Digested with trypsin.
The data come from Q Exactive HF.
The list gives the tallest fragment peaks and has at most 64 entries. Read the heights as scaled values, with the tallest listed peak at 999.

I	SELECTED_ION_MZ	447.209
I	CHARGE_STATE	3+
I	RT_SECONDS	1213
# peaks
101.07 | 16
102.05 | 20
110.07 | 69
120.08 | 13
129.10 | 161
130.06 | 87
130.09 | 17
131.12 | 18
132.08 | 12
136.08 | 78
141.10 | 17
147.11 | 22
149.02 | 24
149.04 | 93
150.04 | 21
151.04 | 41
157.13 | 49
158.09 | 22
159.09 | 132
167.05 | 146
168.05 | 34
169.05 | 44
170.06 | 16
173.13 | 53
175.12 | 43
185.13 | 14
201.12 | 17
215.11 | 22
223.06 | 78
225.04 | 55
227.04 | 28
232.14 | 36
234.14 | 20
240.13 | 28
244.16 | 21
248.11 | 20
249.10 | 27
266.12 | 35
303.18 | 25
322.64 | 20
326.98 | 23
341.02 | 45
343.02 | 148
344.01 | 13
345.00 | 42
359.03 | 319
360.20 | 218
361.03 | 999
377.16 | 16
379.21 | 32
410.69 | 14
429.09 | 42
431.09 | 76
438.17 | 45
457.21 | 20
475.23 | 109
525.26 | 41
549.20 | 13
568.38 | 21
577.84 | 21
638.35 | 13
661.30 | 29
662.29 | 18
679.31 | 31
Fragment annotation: imm. Q (101.07), imm. H (110.07), y1-NH3 (158.09), imm. W (159.09), y1 (175.12), y2-NH3 (215.11), y2 (232.14), y3 (303.18), y6-NH3++ (322.64), y4 (360.20), b3 (379.21), int(HQGD) (438.17), y5-H2O (457.21), y5 (475.23), y6 (661.30), b6-NH3 (662.29), b6 (679.31)
Top hit: LQHQGDWDGAGR
Estimated probability: 99%
Modified residues: none
Theoretical neutral mass: 1338.6065 Da
Cleavages seen: 7 of 11
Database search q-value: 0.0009
Neutral mass: 1338.605 Da
Residues the ladder does not order: L1-H3, Q4-D6